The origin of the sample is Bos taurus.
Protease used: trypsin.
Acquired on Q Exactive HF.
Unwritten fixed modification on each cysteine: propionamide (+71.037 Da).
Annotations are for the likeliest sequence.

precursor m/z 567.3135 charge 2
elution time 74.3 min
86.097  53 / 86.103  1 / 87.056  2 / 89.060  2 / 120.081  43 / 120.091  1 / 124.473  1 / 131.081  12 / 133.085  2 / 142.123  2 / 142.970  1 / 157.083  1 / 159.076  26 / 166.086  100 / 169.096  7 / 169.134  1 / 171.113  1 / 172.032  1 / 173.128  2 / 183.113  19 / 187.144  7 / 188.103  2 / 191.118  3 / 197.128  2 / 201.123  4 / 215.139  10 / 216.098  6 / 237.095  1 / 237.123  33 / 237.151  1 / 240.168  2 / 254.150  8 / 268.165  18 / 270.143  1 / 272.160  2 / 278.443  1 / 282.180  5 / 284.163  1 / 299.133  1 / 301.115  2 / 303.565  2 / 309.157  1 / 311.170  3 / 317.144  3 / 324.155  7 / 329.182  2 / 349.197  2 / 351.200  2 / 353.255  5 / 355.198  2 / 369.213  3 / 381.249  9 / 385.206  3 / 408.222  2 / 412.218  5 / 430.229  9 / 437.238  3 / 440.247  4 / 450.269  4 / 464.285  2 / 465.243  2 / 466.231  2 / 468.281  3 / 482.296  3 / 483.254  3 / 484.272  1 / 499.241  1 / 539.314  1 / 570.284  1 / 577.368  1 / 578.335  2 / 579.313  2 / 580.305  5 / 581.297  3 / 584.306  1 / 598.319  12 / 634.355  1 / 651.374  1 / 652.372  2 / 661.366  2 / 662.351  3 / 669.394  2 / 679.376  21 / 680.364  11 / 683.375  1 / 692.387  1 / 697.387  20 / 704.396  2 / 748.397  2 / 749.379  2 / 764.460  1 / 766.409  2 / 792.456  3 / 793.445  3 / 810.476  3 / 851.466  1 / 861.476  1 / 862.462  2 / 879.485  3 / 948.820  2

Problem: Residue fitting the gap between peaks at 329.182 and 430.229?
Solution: The step is 101.047; threonine (T) has residue mass 101.048 and matches it.

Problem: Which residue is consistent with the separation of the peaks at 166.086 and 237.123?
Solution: The distance between the peaks is 71.037, which fits the residue mass of alanine (A), 71.037.

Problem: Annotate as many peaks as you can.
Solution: [(166.086, "y1"), (237.123, "y2"), (324.155, "y3"), (437.238, "y4"), (704.396, "y7"), (215.139, "b2"), (329.182, "b3"), (430.229, "b4"), (598.319, "b6"), (697.387, "b7"), (810.476, "b8"), (197.128, "b2-H2O"), (311.170, "b3-H2O"), (412.218, "b4-H2O"), (580.305, "b6-H2O"), (581.297, "b6-NH3"), (679.376, "b7-H2O"), (680.364, "b7-NH3"), (792.456, "b8-H2O"), (793.445, "b8-NH3"), (879.485, "b9-H2O"), (187.144, "a2"), (669.394, "a7"), (131.081, "internal SA-CO"), (159.076, "internal SA"), (169.096, "internal PA"), (171.113, "internal AV"), (173.128, "internal IS-CO"), (183.113, "internal IS-H2O"), (188.103, "internal TN-CO"), (201.123, "internal IS"), (216.098, "internal TN"), (254.150, "internal ISA-H2O"), (268.165, "internal PAV"), (270.143, "internal TPA"), (272.160, "internal ISA"), (299.133, "internal TNT-H2O"), (317.144, "internal TNT"), (369.213, "internal TPAV"), (381.249, "internal PAVI"), (468.281, "internal PAVIS"), (539.314, "internal PAVISA"), (86.097, "imm L/I"), (87.056, "imm N"), (120.081, "imm F")]

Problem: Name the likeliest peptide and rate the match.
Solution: {"LTNTPAVISAF": 0.99}

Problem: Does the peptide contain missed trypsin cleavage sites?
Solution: It has none.

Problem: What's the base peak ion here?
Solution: For m/z 166.086, the assignment is y1: the last residue (F), charge 1+.

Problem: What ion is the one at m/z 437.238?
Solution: You are looking at y4 at m/z 437.238, which corresponds to the last 4 residues (ISAF), charge 1+.